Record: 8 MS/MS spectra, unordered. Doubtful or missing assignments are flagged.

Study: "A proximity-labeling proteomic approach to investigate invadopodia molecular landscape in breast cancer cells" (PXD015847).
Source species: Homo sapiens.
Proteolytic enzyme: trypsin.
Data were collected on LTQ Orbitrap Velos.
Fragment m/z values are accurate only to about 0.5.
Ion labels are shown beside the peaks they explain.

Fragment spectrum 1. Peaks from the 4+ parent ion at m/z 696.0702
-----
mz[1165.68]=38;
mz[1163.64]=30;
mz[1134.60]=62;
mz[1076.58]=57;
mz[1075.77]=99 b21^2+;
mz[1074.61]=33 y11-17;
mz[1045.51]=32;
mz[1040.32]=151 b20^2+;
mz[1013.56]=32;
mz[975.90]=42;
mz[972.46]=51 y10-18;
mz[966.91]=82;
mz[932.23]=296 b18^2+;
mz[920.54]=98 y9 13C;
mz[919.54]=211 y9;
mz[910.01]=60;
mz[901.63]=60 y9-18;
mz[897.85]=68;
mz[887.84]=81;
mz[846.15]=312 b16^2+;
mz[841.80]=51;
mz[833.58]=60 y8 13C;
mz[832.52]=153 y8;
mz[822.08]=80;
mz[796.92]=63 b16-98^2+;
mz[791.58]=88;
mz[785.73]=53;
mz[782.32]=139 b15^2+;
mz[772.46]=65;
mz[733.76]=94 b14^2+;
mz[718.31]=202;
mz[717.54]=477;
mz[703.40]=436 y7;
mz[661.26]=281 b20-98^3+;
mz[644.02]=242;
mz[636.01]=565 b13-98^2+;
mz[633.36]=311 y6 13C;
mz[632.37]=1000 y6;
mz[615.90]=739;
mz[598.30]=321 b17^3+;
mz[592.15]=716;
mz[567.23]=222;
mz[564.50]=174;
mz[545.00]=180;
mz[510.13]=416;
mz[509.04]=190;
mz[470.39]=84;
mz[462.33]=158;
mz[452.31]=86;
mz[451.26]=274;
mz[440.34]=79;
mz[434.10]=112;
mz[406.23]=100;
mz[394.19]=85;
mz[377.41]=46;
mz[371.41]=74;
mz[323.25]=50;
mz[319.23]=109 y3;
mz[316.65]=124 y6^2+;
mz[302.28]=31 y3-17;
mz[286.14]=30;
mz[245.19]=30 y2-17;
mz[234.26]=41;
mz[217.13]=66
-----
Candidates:
1) GGLKGSKSEDS(ph)ELPPQTASEAPSEGSR: 0.45
2) GGLKGS(ph)KSEDSELPPQTASEAPSEGSR: 0.20
3) GGLKGSKS(ph)EDSELPPQTASEAPSEGSR: 0.15
4) other: 0.20
The peaks do not settle the modification site.

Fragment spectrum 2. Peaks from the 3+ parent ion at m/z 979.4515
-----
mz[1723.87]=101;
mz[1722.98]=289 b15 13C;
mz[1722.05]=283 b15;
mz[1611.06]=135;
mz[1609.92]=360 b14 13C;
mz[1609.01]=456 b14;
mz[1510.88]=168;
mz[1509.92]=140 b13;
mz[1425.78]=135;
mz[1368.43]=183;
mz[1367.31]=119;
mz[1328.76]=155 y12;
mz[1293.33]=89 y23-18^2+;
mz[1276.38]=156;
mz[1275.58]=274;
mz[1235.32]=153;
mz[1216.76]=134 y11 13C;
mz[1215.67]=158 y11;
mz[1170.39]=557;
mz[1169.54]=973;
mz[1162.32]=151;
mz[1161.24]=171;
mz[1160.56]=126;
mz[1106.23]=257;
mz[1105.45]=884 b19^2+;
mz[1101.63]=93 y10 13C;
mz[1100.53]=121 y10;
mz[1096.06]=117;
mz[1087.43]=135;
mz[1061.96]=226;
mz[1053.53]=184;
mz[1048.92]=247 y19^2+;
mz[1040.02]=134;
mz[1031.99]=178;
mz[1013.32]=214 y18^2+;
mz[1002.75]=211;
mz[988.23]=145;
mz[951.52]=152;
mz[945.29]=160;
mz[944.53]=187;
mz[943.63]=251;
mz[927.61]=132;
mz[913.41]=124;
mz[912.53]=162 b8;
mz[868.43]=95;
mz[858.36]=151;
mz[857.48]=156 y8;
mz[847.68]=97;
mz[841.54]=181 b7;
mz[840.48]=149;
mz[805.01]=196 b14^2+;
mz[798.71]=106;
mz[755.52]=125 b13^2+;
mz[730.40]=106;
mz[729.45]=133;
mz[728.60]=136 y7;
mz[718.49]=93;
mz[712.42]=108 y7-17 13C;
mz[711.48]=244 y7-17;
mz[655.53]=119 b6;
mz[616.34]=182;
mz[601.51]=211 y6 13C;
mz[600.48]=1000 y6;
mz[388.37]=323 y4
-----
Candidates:
1) FGELEGWAPSHYLVLDENEQPDPSGK + a sodium ion in place of a proton (+21.982 Da) (site open): 0.90
Protein: SH3 and PX domain-containing protein 2A (SH3PXD2A, Q5TCZ1)

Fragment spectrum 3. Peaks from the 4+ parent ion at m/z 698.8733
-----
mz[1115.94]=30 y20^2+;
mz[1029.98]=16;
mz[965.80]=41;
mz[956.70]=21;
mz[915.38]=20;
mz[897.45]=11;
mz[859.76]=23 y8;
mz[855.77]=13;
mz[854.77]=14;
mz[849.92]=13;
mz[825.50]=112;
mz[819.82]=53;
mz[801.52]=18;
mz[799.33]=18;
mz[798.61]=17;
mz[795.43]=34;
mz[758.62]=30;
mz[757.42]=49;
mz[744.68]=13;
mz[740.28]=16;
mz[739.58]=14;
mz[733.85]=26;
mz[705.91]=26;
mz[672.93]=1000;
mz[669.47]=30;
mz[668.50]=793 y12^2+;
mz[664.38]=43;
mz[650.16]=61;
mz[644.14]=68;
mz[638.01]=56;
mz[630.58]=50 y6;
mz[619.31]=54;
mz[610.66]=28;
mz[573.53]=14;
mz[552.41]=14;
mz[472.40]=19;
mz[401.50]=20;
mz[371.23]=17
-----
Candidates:
1) TIC(cam)M(cam)QHGPLLTFHLNLTQGTALIR: 0.15
2) (cam)-TIC(cam)MQHGPLLTFHLNLTQGTALIR: 0.10
3) TIC(cam)MQH(cam)GPLLTFHLNLTQGTALIR: 0.10
4) other: 0.65
The peaks do not settle the modification site.

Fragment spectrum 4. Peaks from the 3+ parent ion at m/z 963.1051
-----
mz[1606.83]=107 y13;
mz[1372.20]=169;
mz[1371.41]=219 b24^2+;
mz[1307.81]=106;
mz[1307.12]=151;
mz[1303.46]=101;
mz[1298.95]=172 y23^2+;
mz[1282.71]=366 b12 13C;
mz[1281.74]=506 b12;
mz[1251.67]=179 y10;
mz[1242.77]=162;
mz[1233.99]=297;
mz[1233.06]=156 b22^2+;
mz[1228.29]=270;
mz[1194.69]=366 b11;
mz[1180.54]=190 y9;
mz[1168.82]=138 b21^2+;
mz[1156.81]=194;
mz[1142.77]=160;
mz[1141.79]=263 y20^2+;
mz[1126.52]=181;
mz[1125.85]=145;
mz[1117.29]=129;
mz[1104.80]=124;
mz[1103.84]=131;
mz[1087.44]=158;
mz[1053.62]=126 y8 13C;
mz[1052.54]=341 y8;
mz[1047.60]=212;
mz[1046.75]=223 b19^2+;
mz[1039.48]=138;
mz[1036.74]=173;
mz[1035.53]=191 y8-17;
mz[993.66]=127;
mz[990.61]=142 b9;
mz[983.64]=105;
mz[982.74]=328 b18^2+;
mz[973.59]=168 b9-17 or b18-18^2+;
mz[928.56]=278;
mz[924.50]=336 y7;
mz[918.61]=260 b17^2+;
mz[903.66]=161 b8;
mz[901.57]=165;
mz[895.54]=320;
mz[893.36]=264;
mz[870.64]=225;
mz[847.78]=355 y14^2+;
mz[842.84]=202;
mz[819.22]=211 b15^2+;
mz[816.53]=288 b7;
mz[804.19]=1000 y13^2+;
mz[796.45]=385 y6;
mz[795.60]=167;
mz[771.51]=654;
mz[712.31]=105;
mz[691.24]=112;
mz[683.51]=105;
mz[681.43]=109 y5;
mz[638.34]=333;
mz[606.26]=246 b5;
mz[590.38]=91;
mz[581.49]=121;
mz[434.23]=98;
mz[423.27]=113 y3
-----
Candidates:
1) (cam)-SFGTRPLSSGFSPEEAQQQDEEFEK: 0.85
2) other: 0.15
Chemical formula: C124H183N33O47 | Theoretical neutral mass: 2886.2944 Da | Protein: 182 kDa tankyrase-1-binding protein (TNKS1BP1, Q9C0C2)

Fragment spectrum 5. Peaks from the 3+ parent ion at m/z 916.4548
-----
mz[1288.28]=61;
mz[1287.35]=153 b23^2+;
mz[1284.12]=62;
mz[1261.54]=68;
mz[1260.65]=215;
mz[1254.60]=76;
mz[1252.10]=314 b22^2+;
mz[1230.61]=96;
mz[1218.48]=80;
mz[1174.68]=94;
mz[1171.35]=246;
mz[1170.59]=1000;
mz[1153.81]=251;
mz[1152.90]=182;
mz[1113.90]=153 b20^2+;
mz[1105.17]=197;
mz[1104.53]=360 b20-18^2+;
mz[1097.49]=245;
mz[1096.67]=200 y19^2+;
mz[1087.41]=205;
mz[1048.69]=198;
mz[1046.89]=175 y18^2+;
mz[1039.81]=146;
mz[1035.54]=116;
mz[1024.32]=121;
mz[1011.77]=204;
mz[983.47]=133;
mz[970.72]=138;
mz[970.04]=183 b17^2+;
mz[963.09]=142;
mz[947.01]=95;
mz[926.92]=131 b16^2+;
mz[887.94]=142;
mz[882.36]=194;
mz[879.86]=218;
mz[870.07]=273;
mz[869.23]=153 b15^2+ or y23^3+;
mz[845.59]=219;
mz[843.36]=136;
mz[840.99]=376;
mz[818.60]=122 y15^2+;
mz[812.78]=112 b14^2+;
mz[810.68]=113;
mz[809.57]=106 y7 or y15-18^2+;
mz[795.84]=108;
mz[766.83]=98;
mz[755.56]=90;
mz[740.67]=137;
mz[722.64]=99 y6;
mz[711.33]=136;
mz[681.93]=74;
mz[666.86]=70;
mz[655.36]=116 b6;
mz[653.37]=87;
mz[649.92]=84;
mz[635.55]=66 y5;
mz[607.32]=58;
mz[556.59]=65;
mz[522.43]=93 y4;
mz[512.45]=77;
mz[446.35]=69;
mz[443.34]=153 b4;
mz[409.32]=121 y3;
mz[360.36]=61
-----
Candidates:
1) (fo)-DAEVIVDWRPLDDALDSSSILYAR: 0.80
2) other: 0.20

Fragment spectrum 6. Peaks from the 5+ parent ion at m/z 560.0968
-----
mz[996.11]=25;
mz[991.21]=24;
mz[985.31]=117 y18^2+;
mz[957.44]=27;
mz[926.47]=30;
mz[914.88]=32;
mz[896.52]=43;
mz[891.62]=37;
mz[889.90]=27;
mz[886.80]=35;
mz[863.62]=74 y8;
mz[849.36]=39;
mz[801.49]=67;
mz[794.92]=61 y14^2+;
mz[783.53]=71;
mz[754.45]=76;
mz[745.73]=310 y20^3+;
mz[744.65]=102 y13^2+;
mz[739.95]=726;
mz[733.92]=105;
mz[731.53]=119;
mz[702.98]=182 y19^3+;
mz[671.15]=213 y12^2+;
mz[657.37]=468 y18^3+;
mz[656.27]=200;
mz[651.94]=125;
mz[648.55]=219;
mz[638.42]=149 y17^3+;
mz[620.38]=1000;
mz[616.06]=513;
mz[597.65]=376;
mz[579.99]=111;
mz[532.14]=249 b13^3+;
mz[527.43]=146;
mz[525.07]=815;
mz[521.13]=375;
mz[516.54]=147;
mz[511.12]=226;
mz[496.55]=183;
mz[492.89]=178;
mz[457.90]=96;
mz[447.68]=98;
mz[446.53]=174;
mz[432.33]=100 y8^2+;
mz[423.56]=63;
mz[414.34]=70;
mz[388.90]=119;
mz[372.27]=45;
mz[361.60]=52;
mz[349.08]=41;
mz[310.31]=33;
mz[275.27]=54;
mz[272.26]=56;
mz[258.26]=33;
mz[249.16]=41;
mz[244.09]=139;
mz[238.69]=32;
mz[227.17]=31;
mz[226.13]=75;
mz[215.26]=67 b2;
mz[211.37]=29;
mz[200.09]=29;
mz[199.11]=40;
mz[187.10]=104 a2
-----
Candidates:
1) TLC(cam)M(cam)QHGPLITFHLNLPHGNALVR: 0.30
2) TLC(cam)MQH(cam)GPLITFHLNLPHGNALVR: 0.20
3) other: 0.50
The peaks do not settle the modification site.

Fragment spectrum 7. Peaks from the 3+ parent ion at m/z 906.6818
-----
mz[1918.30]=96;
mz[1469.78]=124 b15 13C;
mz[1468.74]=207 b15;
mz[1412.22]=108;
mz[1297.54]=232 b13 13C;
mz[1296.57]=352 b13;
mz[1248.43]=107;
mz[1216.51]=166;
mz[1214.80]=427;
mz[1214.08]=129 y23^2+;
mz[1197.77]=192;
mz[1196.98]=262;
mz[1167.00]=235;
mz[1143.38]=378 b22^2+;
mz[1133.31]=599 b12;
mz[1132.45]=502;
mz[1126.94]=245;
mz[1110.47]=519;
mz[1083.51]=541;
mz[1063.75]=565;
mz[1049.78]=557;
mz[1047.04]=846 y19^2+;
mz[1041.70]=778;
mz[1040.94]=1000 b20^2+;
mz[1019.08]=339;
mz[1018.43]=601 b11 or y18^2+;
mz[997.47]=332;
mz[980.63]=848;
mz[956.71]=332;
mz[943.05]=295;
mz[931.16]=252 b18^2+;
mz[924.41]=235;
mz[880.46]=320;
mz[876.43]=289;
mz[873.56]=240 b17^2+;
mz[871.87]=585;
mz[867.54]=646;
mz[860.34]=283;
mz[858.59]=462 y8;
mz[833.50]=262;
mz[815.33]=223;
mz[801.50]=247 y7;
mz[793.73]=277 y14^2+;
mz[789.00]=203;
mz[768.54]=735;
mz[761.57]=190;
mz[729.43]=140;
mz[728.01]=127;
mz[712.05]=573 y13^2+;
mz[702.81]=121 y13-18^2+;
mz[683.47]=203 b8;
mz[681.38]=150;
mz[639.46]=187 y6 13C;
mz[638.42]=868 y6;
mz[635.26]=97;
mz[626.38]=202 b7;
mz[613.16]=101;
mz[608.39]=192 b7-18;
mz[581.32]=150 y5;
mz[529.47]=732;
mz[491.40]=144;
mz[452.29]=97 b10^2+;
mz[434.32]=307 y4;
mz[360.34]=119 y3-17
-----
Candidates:
1) GAYGGGYGGYDDYN(deam)GYNDGYGFGSDR: 0.75
2) GAYGGGYGGYDDYNGYN(deam)DGYGFGSDR: 0.10
The peaks do not settle the modification site.
Protein: Heterogeneous nuclear ribonucleoprotein H (HNRNPH1, P31943)

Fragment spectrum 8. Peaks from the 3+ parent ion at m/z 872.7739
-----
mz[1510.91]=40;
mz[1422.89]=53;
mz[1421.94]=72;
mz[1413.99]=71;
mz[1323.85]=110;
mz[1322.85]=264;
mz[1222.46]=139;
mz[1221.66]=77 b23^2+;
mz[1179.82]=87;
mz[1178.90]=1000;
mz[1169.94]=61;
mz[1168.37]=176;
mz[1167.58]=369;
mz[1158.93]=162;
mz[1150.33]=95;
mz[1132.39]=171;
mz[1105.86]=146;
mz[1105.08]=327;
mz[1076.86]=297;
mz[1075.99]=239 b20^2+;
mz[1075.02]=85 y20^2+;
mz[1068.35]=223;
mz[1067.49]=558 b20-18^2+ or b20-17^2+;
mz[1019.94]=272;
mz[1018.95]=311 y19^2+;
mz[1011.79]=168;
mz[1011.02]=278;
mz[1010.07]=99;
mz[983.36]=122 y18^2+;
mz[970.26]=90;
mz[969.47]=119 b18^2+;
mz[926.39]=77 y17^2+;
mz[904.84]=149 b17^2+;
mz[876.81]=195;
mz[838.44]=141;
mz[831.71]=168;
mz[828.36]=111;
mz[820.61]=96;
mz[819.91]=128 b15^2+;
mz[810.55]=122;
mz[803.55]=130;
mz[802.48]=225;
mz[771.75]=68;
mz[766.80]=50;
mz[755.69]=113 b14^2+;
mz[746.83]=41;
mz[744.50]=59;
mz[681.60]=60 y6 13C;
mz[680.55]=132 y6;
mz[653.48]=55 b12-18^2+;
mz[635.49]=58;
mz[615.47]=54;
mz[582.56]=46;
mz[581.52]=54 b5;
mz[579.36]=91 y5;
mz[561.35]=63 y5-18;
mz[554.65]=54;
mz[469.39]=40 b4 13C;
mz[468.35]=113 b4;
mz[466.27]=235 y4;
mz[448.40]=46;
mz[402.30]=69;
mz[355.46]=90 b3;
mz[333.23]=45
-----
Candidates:
1) (cam)-LIALLANGEFHSGEQLGETLGM(ox)SR: 0.65
2) other: 0.35